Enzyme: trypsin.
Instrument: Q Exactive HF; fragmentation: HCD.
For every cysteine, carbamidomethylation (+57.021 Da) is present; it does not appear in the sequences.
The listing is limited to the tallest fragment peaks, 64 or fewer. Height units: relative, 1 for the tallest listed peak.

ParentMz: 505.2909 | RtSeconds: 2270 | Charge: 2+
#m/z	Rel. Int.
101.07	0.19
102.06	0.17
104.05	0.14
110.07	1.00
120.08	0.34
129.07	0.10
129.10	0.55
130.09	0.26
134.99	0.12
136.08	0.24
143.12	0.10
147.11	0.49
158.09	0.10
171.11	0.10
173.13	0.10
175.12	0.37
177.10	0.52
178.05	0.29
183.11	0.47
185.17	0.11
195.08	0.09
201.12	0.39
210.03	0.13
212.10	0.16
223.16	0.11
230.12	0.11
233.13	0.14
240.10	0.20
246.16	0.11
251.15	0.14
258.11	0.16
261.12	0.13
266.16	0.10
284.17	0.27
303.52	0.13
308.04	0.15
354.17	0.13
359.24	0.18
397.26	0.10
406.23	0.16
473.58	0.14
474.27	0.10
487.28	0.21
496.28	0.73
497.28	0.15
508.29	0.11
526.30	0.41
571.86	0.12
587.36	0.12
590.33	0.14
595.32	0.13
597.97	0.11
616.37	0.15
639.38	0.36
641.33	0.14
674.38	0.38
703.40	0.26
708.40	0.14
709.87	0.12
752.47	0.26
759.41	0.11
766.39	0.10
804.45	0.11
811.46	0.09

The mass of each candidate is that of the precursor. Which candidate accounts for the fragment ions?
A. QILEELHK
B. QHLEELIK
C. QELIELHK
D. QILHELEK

C, QELIELHK. b and y ions with a match: 4 for A, 1 for B, 7 for C and 1 for D.

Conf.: 99%
Fragment assignments: {"147.11": "y1", "284.17": "y2", "397.26": "y3", "526.30": "y4", "639.38": "y5", "752.47": "y6", "258.11": "b2", "129.10": "y1-H2O", "130.09": "y1-NH3", "266.16": "y2-H2O", "508.29": "y4-H2O", "240.10": "b2-H2O", "354.17": "b3-NH3", "708.40": "b6-H2O", "101.07": "a1", "230.12": "a2", "496.28": "precursor-H2O 2+", "102.06": "Imm-E", "110.07": "Imm-H"}